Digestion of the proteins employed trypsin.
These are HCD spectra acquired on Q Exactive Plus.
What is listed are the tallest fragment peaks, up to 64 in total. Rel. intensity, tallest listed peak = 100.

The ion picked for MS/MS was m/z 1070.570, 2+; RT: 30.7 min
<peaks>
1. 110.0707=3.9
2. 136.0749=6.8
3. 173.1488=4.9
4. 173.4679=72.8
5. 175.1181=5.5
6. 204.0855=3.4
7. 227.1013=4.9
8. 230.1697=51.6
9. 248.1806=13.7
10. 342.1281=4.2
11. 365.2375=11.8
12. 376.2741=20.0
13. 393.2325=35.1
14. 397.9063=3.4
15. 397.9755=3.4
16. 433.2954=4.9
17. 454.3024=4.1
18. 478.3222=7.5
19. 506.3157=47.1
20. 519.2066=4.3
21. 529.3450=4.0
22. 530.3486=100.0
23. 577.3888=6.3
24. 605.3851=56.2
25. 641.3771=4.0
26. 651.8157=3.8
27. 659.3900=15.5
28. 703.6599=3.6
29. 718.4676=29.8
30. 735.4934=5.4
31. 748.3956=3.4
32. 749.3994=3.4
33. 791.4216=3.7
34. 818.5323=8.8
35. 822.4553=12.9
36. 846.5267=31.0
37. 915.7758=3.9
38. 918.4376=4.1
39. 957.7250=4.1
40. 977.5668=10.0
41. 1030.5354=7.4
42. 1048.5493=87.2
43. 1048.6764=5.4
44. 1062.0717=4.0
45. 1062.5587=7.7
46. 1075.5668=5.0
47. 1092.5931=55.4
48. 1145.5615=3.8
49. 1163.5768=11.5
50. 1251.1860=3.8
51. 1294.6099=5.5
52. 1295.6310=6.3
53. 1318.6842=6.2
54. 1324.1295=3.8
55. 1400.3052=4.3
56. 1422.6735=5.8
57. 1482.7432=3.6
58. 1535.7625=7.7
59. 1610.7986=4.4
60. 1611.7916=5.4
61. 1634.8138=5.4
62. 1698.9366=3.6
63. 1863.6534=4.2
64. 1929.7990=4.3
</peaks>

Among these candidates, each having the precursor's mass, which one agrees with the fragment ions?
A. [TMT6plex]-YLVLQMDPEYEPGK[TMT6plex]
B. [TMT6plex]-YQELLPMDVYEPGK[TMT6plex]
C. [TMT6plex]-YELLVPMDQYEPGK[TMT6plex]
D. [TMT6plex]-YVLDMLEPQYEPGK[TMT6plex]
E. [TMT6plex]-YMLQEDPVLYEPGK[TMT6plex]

Option: A; peptide: [TMT6plex]-YLVLQMDPEYEPGK[TMT6plex]. Matches (b and y ions) = 20 for A, 8 for B, 8 for C, 10 for D and 8 for E.

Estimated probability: 99%
Peak identities: 136.0749 [imm Y], 227.1013 [int(PE)], 230.1697 [tag ion], 342.1281 [int(DPE)], 365.2375 [a1+], 376.2741 [y1+], 393.2325 [b1+], 433.2954 [y2+], 454.3024 [int(LVLQ)], 478.3222 [a2+], 506.3157 [b2+], 519.2066 [int(PEYE)], 530.3486 [y3+], 577.3888 [a3+], 605.3851 [b3+], 641.3771 [y4-H2O+], 659.3900 [y4+], 718.4676 [b4+], 818.5323 [a5+], 822.4553 [y5+], 846.5267 [b5+], 977.5668 [b6+], 1030.5354 [y7-H2O+], 1048.5493 [y7+], 1075.5668 [b7-NH3+], 1092.5931 [b7+], 1145.5615 [y8-H2O+], 1163.5768 [y8+], 1294.6099 [y9+], 1318.6842 [b9+], 1422.6735 [y10+], 1535.7625 [y11+], 1610.7986 [b11+], 1611.7916 [b11+ isotope], 1634.8138 [y12+]